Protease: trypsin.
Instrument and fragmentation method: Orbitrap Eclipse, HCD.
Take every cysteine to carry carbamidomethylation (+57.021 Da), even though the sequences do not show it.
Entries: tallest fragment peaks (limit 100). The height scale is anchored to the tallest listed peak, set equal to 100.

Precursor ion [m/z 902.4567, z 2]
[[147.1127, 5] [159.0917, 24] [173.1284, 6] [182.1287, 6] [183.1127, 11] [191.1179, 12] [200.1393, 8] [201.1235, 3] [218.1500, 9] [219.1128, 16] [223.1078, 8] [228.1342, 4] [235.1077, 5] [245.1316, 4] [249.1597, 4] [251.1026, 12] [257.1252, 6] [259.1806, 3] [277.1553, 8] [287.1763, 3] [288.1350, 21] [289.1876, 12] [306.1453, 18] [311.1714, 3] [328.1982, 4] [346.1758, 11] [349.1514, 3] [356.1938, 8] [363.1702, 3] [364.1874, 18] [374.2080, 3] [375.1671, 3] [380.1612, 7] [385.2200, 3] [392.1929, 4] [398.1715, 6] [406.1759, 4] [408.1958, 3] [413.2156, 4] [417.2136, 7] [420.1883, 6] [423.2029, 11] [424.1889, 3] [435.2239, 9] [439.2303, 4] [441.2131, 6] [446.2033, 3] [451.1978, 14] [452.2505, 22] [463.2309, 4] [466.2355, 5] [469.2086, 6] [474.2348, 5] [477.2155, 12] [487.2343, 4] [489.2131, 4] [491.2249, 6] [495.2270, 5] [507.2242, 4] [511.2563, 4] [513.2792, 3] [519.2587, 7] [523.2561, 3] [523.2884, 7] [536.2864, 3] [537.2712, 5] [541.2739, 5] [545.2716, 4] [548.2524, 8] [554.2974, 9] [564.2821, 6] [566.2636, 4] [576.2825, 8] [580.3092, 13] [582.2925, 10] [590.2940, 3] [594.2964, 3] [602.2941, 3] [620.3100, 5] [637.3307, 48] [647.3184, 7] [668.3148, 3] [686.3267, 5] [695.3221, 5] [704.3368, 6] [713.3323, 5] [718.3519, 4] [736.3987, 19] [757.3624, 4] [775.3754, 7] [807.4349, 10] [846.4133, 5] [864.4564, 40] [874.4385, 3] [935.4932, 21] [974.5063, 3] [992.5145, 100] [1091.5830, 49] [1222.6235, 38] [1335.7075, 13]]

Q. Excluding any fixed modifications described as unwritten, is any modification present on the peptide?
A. Modifications to report: none.

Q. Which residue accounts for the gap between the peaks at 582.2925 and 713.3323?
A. The difference is 131.0398, which corresponds to methionine (M), residue mass 131.0405.

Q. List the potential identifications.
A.
- AFSYLMVGAGAVGGAYAAK: confident

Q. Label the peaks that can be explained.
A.
* 992.5145 = y(12)
* 1091.5830 = y(13)
* 637.3307 = y(7)
* 864.4564 = y(10)
* 1222.6235 = y(14)
* 452.2505 = y(4)
* 288.1350 = b(3)-18
* 935.4932 = y(11)
* 736.3987 = y(8)
* 364.1874 = internal SYL
* 306.1453 = b(3)
* 219.1128 = b(2)
* 451.1978 = b(4)-18
* 580.3092 = y(6)
* 1335.7075 = y(15)
* 191.1179 = a(2)
* 251.1026 = internal SY
* 289.1876 = y(3)
* 346.1758 = internal SYL-18
* 807.4349 = y(9)
* 582.2925 = b(5)
* 218.1500 = y(2)
* 435.2239 = y(4)-17
* 554.2974 = a(5)
* 200.1393 = y(2)-18
* 277.1553 = internal YL
* 223.1078 = internal SY-28
* 380.1612 = internal FSY-18
* 523.2884 = y(5)
* 257.1252 = internal GAGA
* 564.2821 = b(5)-18
* 469.2086 = b(4)
* 441.2131 = a(4)
* 398.1715 = internal FSY
* 235.1077 = internal FS
* 620.3100 = y(7)-17
* 713.3323 = b(6)
* 495.2270 = internal SYLM
* 147.1127 = y(1)
* 695.3221 = b(6)-18
* 249.1597 = internal YL-28
* 511.2563 = internal FSYL
* 228.1342 = internal VGA
* 245.1316 = internal LM
* 408.1958 = internal YLM
* 201.1235 = y(2)-17
* 349.1514 = internal GGAY

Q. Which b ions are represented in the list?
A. b2, b3, b4, b5 and b6.